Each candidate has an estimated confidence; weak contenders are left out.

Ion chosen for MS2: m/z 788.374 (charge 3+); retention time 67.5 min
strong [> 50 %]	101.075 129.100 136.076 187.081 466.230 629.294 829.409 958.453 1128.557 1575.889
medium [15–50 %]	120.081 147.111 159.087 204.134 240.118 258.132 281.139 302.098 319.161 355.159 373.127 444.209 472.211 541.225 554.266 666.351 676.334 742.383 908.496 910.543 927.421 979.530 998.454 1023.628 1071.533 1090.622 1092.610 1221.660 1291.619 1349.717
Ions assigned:
ion	m/z
imm(F)	120.081
imm(Y)	136.076
y1	147.111
y2	204.134
int(DEG)	302.098
y3	319.161
y4	466.230
b6-H2O	541.225
y5	629.294
y6	742.383
y7	829.409
y8	958.453
y9	1071.533
y10	1128.557
y11	1291.619
Call: ADEGVSVSAQQYGLESLYFDGK
P(correct): 99%
Mods: none
Elemental formula: C104H155N25O38
Theoretical neutral mass: 2362.0965 Da
Explained intensity: 47%
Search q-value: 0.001
Precursor neutral mass: 2362.100 Da
Order taken from the database: A1-Q11
Another precursor seems to contribute: KVQEIALQIFMEK (2+), giving y4 554.266, y7 908.496, y8 979.530, y9 1092.610, y10 1221.660, y11 1349.717

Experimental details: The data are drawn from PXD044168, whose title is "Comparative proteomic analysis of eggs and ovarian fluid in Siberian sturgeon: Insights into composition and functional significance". Derived from Acipenser baerii. Enzymatic digestion was performed using trypsin. The instrument was Orbitrap Exploris 480.